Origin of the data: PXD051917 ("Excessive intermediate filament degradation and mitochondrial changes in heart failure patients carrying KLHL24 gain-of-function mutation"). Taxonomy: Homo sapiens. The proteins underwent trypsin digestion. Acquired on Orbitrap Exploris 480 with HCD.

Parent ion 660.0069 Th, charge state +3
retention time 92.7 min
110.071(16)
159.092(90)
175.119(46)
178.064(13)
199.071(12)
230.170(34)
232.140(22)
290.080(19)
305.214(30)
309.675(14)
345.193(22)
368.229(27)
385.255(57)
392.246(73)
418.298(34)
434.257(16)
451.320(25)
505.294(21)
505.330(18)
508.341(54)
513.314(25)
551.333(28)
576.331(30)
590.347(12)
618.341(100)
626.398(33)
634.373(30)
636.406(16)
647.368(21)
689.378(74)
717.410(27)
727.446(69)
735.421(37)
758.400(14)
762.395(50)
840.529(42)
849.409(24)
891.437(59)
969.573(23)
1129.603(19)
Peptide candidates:
  [TMTpro]-SPEAC[Carbamidomethyl]C[Carbamidomethyl]ELTLQPLR, secure
Molecular formula: C77[13C]7H141N21[15N]2O27S2
Bond coverage: 11 of 13
From protein: Uroporphyrinogen decarboxylase (UROD, P06132)
Position in protein: 61-74
Taxon: Homo sapiens
Measured neutral mass: 1976.999 Da
Order not fixed by the main ion series: P2-E3, P12-L13
Assigned peaks:
175.119: y1
290.080: int. C[Carbamidomethyl]E
305.214: whole tag
368.229: y3-NH3
385.255: y3
392.246: b1
513.314: y4
590.347: a3
618.341: b3
626.398: y5
689.378: b4
727.446: y6
840.529: y7
849.409: b5
969.573: y8
1129.603: y9